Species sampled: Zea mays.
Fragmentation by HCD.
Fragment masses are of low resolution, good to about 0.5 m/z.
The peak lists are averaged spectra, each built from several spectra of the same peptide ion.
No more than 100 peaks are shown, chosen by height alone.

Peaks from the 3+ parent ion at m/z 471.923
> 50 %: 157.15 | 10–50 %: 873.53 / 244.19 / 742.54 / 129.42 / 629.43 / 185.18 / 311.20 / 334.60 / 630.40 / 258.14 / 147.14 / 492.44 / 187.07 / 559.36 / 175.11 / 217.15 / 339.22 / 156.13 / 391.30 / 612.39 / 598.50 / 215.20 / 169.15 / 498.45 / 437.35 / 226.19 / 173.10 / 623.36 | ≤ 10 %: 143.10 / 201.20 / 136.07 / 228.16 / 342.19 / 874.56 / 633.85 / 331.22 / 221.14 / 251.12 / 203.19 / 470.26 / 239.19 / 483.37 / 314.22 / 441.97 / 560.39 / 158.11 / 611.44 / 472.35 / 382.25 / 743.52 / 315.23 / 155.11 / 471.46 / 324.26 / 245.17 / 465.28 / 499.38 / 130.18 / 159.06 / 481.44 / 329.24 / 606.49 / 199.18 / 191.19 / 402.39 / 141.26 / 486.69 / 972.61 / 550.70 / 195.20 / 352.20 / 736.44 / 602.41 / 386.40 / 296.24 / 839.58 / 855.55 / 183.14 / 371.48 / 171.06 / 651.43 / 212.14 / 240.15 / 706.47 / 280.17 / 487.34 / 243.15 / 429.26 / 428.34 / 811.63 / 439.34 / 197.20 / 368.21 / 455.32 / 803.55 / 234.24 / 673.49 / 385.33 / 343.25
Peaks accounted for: 147.14 y1, 244.19 y2, 391.30 y3, 492.44 y4, 629.43 y5, 742.54 y6, 873.53 y7, 437.35 y7++, 972.61 y8, 185.18 b2, 314.22 b3, 226.19 y2-H2O, 611.44 y5-H2O, 612.39 y5-NH3, 855.55 y7-H2O, 296.24 b3-H2O, 157.15 a2, 743.52 y6 M+1, 874.56 y7 M+1
Putative peptide: ALEGAVMLHTFPK, probability 0.99
Modified residues: none
Matched intensity: 35%
Backbone bonds with an ion: 10 of 12
Stretches of unproven order: A1-L2, G4-A5